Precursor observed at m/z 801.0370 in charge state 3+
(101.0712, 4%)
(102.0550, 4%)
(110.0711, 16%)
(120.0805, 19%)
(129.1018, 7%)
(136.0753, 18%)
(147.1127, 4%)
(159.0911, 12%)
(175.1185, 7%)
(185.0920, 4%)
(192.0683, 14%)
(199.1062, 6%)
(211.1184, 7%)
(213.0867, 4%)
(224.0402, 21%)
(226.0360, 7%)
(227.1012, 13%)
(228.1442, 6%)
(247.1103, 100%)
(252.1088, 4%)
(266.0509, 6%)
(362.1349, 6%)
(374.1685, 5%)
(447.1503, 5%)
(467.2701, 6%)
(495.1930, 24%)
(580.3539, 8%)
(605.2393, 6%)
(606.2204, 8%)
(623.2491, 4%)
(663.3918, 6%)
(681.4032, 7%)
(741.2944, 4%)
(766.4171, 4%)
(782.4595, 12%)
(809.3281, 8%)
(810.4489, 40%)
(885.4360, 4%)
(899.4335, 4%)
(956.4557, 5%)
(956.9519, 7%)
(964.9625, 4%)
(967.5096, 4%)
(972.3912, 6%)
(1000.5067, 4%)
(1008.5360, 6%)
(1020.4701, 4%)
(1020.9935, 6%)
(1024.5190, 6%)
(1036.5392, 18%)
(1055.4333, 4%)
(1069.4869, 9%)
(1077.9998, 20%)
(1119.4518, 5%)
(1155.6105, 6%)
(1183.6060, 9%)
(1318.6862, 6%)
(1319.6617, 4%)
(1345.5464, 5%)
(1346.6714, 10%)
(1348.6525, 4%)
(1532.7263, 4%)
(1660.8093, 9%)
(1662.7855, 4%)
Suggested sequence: ARPAALTEPEFYWQHNQDPM (0.99)
PTMs: none; Molecular formula: C108H153N29O32S; Calculated monoisotopic mass: 2400.0957 Da; Mass error: -2.7 ppm; Bond coverage: 13 of 19; Precursor neutral mass: 2400.089 Da; Order not shown by the fragments: A1-R2, P3-A5, P9-E10, W13-Q14, P19-M20
Annotation:
247.1103 → y2
810.4489 → b8
495.1930 → internal HNQD
1077.9998 → b18²⁺
120.0805 → imm F
1036.5392 → b10
136.0753 → imm Y
110.0711 → imm H
227.1012 → internal EP
159.0911 → imm W
1346.6714 → b12
1069.4869 → b18-NH3²⁺
1660.8093 → b14
1183.6060 → b11
580.3539 → b6
681.4032 → b7
956.9519 → b16²⁺+i
211.1184 → b2-NH3
467.2701 → b5
362.1349 → y3
1155.6105 → a11
663.3918 → b7-H2O
199.1062 → internal EP-CO
1008.5360 → a10
228.1442 → b2
374.1685 → internal PEF
956.4557 → b16²⁺
213.0867 → internal DP
102.0550 → imm E
185.0920 → internal DP-CO
741.2944 → y6
252.1088 → internal HN
1055.4333 → y8
899.4335 → b15²⁺
101.0712 → imm Q

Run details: Proteolysis was carried out with trypsin. Tandem mass spectra were obtained on Q Exactive HF.